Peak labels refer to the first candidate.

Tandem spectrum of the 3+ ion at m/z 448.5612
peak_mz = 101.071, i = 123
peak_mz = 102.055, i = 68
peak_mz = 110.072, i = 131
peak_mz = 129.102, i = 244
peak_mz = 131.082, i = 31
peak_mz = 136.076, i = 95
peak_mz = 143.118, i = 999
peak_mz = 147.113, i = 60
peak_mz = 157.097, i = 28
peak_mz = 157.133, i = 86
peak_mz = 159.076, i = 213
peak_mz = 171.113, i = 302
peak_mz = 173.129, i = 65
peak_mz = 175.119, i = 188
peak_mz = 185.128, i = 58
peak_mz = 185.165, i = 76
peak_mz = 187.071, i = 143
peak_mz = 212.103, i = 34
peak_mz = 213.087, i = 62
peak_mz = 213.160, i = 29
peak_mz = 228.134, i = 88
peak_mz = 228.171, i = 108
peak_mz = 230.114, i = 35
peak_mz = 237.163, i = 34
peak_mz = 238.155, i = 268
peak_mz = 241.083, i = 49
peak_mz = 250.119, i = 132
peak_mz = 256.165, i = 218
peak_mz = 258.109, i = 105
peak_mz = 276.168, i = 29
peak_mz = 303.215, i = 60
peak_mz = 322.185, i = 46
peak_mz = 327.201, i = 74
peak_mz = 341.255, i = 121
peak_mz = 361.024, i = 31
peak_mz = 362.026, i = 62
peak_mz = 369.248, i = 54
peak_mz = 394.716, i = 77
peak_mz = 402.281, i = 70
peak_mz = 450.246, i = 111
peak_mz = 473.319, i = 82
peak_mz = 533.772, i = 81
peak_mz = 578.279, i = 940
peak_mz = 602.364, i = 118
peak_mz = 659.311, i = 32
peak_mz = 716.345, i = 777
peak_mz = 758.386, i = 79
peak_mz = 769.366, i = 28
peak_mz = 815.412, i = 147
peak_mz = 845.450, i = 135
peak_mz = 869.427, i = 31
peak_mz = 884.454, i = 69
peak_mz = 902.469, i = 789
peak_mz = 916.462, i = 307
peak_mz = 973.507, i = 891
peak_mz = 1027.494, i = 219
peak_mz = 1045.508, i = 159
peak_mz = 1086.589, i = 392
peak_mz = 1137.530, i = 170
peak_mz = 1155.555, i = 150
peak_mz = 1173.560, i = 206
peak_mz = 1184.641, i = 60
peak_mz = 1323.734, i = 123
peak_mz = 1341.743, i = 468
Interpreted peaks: [(143.118, "a2"), (578.279, "y9-H2O^2+"), (716.345, "y5"), (916.462, "y7"), (171.113, "b2"), (1027.494, "y8-H2O"), (1173.560, "y9"), (175.119, "y1"), (1045.508, "y8"), (1155.555, "y9-H2O"), (815.412, "y6"), (110.072, "imm H"), (101.071, "imm Q"), (450.246, "y3"), (258.109, "QE internal"), (228.134, "VQ internal"), (102.055, "imm E"), (322.185, "y2"), (230.114, "QE-CO internal")]
Best match: AVQETVHEQFR
Estimated confidence: almost certain
Mods: none
Explained intensity: 45%
Cleavages seen: 8 of 10
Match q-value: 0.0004
Measured neutral mass: 1342.662 Da

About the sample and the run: In terms of species, the sample is from Arabidopsis thaliana. The sample: strain: Col-0; material: root; treatment: biotin 150 µM, 1 h; extract: streptavidin pull-down of biotinylated proteins. Digestion enzyme: trypsin. Spectra from Q Exactive HF. Charge deconvolution was applied to those fragments whose charge was readable.